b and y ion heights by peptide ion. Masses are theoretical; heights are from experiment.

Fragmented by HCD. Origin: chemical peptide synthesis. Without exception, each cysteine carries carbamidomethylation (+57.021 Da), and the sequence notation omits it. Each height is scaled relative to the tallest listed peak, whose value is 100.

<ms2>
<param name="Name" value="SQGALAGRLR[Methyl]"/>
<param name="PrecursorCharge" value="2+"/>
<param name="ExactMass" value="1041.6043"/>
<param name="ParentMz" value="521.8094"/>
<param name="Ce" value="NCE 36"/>
<x>216.098 273.119 189.135 827.521 414.264 344.156 586.378 478.293 741.400 699.462 515.341 302.219 854.484 350.235 385.753 770.500 293.693 457.241</x>
<I>100 89 83 70 43 38 38 34 34 28 24 19 12 11 11 11 9 8</I>
<label>"b2" "b3" "y1" "y8" "y8(2+)" "b4" "y5" "y9(2+)" "b8" "y6" "y4" "y2" "b9" "y6(2+)" "y7(2+)" "y7" "y5(2+)" "b5"</label>
</ms2>

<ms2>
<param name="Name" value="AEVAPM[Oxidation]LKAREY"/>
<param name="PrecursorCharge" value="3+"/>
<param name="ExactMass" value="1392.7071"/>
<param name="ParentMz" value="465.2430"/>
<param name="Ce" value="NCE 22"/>
<x>597.321 512.268 547.787 201.087 661.842 300.155 182.081</x>
<I>100 36 34 26 8 3 2</I>
<label>"y10(2+)" "y8(2+)" "y9(2+)" "b2" "y11(2+)" "b3" "y1"</label>
</ms2>

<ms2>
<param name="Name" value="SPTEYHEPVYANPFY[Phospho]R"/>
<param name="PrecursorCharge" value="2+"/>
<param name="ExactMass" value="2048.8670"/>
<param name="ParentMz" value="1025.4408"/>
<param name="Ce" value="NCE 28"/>
<x>1206.534 844.347 662.270 715.305 1010.413 933.398 1472.636 415.182 847.350 736.822 776.313 175.119 578.246 1040.468 1388.612 818.353 981.925 1203.532 1274.569</x>
<I>100 55 19 19 16 13 12 11 11 9 9 8 8 7 7 6 3 3 3</I>
<label>"y9" "b7" "y4" "b6" "y7" "y14(2+)" "y11" "b4" "y6" "y11(2+)" "y5" "y1" "b5" "b9" "b12" "y12(2+)" "y15(2+)" "b10" "b11"</label>
</ms2>

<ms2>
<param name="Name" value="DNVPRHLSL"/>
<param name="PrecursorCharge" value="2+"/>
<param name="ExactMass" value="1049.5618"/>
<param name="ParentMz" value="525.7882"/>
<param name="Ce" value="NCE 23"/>
<x>722.431 230.077 460.241 416.725 329.146 719.358 132.102 468.275 219.134 832.442 361.719 411.253 360.183 821.499 332.218 582.299 625.378 313.193</x>
<I>100 65 55 38 24 19 18 17 14 12 10 10 7 6 4 3 3 2</I>
<label>"y6" "b2" "b8(2+)" "b7(2+)" "b3" "b6" "y1" "y8(2+)" "y2" "b7" "y6(2+)" "y7(2+)" "b6(2+)" "y7" "y3" "b5" "y5" "y5(2+)"</label>
</ms2>

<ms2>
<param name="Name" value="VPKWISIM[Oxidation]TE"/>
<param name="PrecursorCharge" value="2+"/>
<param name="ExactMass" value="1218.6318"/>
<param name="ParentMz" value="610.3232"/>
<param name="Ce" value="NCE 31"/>
<x>249.108 396.144 148.060 824.503 971.538 560.789 624.387 511.303 711.419 1120.571 197.128 1023.518 325.223 486.273</x>
<I>100 39 35 30 27 26 24 18 17 15 14 13 12 7</I>
<label>"y2" "y3" "y1" "b7" "b8" "y9(2+)" "b5" "b4" "b6" "y9" "b2" "y8" "b3" "b8(2+)"</label>
</ms2>

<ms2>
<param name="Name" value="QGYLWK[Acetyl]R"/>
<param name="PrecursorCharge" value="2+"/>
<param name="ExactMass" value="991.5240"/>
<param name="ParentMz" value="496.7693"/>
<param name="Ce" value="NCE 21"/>
<x>531.304 345.224 644.388 349.151 175.119 322.698 807.451 404.229 864.473 186.087 462.235 818.420 648.314</x>
<I>100 42 30 17 14 14 13 10 8 7 4 2 1</I>
<label>"y3" "y2" "y4" "b3" "y1" "y4(2+)" "y5" "y5(2+)" "y6" "b2" "b4" "b6" "b5"</label>
</ms2>

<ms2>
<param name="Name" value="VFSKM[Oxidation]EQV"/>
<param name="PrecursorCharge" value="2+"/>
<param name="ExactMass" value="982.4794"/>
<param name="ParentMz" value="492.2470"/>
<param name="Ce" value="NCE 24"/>
<x>737.350 247.144 738.349 884.418 433.707 442.713 866.408 118.086 650.318 334.176 246.145 522.223 369.179 609.307</x>
<I>100 36 35 25 21 18 13 6 5 3 2 2 1 1</I>
<label>"y6" "b2" "b6" "y7" "b7(2+)" "y7(2+)" "b7" "y1" "y5" "b3" "y2" "y4" "y6(2+)" "b5"</label>
</ms2>

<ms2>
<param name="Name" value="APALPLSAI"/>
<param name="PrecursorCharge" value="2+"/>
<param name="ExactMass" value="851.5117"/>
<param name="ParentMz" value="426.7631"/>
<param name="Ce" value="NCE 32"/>
<x>132.102 353.218 240.134 203.139 169.097 450.271 650.387 563.355</x>
<I>100 51 43 35 31 24 13 8</I>
<label>"y1" "b4" "b3" "y2" "b2" "b5" "b7" "b6"</label>
</ms2>

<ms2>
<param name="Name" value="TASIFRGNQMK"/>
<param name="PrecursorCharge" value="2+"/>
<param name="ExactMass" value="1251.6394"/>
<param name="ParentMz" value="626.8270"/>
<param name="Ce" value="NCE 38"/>
<x>173.092 1080.562 147.113 880.446 975.501 847.442 260.124 278.153 993.530 576.303 577.276 676.378 1151.599 733.377 540.785 1106.541 488.254 497.269 520.255</x>
<I>100 89 69 66 66 56 41 31 30 22 19 15 15 14 13 11 5 5 5</I>
<label>"b2" "y9" "y1" "y7" "b9" "b8" "b3" "y2" "y8" "y10(2+)" "y5" "b6" "y10" "y6" "y9(2+)" "b10" "b9(2+)" "y8(2+)" "y4"</label>
</ms2>

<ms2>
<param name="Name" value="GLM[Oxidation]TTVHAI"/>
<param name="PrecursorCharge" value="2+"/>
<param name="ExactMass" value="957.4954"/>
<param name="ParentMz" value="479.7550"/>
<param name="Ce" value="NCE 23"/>
<x>394.702 788.397 641.362 171.113 318.148 540.314 340.198 439.266 451.244 414.208 203.139 419.196 132.102 378.689 520.244 756.371</x>
<I>100 86 80 38 24 22 18 15 10 7 6 5 4 4 3 3</I>
<label>"y7(2+)" "y7" "y6" "b2" "b3" "y5" "y3" "y4" "y8(2+)" "b8(2+)" "y2" "b4" "y1" "b7(2+)" "b5" "b7"</label>
</ms2>

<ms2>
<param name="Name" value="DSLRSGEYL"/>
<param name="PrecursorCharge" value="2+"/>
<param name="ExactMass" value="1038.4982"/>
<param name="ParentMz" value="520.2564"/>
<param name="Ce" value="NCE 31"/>
<x>745.348 908.411 132.102 295.165 837.446 724.362 472.251 616.305 203.066 373.177 559.283</x>
<I>100 46 27 17 8 7 6 6 3 2 1</I>
<label>"b7" "b8" "y1" "y2" "y7" "y6" "b4" "b6" "b2" "b7(2+)" "b5"</label>
</ms2>

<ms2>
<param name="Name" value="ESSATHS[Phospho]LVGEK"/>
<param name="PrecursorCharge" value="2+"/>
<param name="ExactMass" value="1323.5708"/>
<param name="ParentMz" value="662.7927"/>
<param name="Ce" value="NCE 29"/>
<x>333.177 554.755 147.113 950.434 432.245 598.271 992.408 712.328 849.387 511.239 475.721 1178.473 1108.503 425.197 545.329 1021.471 217.082 276.155 893.340 304.114</x>
<I>100 54 49 33 32 32 32 23 22 19 18 13 12 11 11 11 10 8 8 7</I>
<label>"y3" "y10(2+)" "y1" "y8" "y4" "y11(2+)" "b9" "y6" "y7" "y9(2+)" "y8(2+)" "b11" "y10" "y7(2+)" "y5" "y9" "b2" "y2" "b8" "b3"</label>
</ms2>

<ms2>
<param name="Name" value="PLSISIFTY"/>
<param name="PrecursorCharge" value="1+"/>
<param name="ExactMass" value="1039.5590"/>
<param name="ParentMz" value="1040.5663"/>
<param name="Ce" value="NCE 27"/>
<x>298.176 498.292 411.260 611.376 211.144 758.445 859.492 430.197 283.129 743.397 830.429</x>
<I>100 93 68 55 40 38 33 22 15 8 7</I>
<label>"b3" "b5" "b4" "b6" "b2" "b7" "b8" "y3" "y2" "y6" "y7"</label>
</ms2>

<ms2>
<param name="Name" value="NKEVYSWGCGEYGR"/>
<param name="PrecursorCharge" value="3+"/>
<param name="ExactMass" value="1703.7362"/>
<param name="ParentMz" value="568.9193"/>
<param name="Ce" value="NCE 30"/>
<x>581.268 798.320 741.298 721.352 395.204 371.153 524.246 634.320 471.256 964.452 232.140 372.188 907.431 175.119 492.703 984.399 399.664 454.219 482.730 1071.431 243.145</x>
<I>100 89 45 38 32 17 17 16 14 12 10 9 8 5 5 5 3 3 3 3 2</I>
<label>"y5" "y7" "y6" "b6" "y3" "y6(2+)" "y4" "b5" "b4" "b8" "y2" "b3" "b7" "y1" "y8(2+)" "y8" "y7(2+)" "b7(2+)" "b8(2+)" "y9" "b2"</label>
</ms2>